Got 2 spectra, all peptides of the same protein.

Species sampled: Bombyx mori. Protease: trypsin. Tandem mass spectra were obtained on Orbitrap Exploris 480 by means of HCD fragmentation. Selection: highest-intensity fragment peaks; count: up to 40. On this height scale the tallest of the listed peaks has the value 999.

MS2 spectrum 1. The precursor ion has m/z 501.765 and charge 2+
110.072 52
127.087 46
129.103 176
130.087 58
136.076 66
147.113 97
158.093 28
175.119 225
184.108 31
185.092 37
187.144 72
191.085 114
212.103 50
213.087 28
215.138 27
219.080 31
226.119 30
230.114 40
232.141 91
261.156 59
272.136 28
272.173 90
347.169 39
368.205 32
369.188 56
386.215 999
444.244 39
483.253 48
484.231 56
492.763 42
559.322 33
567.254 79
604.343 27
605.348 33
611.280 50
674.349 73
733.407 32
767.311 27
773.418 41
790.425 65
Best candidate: QTVDANINK - very strong
Annotated peaks: {"147.113": "y1", "261.156": "y2", "559.322": "y5", "674.349": "y6", "773.418": "y7", "230.114": "b2", "129.103": "y1-H2O", "130.087": "y1-NH3", "212.103": "b2-H2O", "213.087": "b2-NH3", "611.280": "b6-H2O", "492.763": "precursor-H2O 2+"}

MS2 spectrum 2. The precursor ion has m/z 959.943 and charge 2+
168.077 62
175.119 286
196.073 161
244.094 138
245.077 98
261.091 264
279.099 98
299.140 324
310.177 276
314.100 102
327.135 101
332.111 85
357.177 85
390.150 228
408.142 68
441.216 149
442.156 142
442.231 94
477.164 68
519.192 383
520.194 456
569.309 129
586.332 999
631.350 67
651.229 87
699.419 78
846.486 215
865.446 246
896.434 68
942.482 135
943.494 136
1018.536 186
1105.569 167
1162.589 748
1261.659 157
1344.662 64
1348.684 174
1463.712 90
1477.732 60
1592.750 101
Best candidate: YYDESVGSGDFIPLNSR - very strong
Annotated peaks: {"175.119": "y1", "586.332": "y5", "699.419": "y6", "846.486": "y7", "1018.536": "y9", "1105.569": "y10", "1162.589": "y11", "1261.659": "y12", "1348.684": "y13", "1477.732": "y14", "1592.750": "y15", "327.135": "b2", "569.309": "y5-NH3", "943.494": "y8-H2O", "299.140": "a2", "245.077": "internal DE", "279.099": "internal YD", "314.100": "internal DES-H2O", "332.111": "internal DES", "408.142": "internal YDE"}

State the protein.
Uncharacterized protein (A0A8R2HTL0).

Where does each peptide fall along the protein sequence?
YYDESVGSGDFIPLNSR (93-109), QTVDANINK (615-623).

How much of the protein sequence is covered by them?
Coverage = 26/840 residues = 3%.